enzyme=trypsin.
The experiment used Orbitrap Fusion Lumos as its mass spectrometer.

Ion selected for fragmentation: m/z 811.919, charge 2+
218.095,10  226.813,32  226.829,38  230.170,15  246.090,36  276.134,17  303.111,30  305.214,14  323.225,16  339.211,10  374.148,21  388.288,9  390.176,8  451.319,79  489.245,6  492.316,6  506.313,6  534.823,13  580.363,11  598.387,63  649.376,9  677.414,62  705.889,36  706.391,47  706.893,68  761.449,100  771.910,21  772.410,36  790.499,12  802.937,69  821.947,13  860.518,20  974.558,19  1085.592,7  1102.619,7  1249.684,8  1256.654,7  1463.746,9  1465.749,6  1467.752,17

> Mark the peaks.
218.10 is a2 | 246.09 is b2 | 276.13 is GAF internal | 303.11 is b3 | 305.21 is cleaved tag | 374.15 is b4 | 390.18 is FQN internal | 451.32 is y1 | 489.25 is FQNV internal | 598.39 is y2 | 761.45 is y3 | 860.52 is y4 | 974.56 is y5 | 1085.59 is y6-NH3 | 1102.62 is y6 | 1249.68 is y7

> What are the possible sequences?
NMGAFQNVYFK(+304.21)
Match confidence: very high
Lower-ranked matches: -

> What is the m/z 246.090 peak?
Ion b2 is the peak at m/z 246.090: the first 2 residues (NM), charge 1+.

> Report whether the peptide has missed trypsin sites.
Missed cleavages: none.

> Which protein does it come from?
oxoglutarate dehydrogenase (succinyl-transferring) (sucA, Q6MJP2), residues 844 to 854.

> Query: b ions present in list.
b2, b3 and b4.